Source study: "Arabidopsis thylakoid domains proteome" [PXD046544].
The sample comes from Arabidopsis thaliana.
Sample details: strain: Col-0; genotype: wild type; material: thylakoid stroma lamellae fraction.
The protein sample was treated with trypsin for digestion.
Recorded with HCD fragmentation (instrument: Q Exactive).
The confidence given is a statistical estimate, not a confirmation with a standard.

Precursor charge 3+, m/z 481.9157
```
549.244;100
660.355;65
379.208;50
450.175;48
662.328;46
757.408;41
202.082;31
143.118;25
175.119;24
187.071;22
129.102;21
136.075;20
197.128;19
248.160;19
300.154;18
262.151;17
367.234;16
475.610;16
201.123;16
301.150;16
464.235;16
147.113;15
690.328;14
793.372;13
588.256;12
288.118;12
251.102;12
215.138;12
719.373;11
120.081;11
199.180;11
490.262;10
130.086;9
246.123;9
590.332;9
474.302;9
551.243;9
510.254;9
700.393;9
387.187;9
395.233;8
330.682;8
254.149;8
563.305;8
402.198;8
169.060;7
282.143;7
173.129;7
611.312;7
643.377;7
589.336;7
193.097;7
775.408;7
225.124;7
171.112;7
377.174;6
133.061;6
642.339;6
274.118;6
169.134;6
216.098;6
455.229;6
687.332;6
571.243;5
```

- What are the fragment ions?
  y1 +K (147.113), y2 +T (248.160), y4 +SE (464.235), y5 +V (563.305), y6 +P (660.355), y6 2+ (330.682), y7 +P (757.408), y7 2+ (379.208), b2 +SN (202.082), b3 +V (301.150), b4 +T (402.198), b6 +AD (588.256), b7 +V (687.332), y1-H2O (129.102), y1-NH3 (130.086), y6-H2O (642.339), b5-H2O (455.229), int. TAD (288.118), int. VTAD (387.187), int. PPVSE (510.254)

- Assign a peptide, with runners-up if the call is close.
  SNVTADVPPVSETK
Estimated probability: 99%

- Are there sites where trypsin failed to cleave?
  The peptide contains none.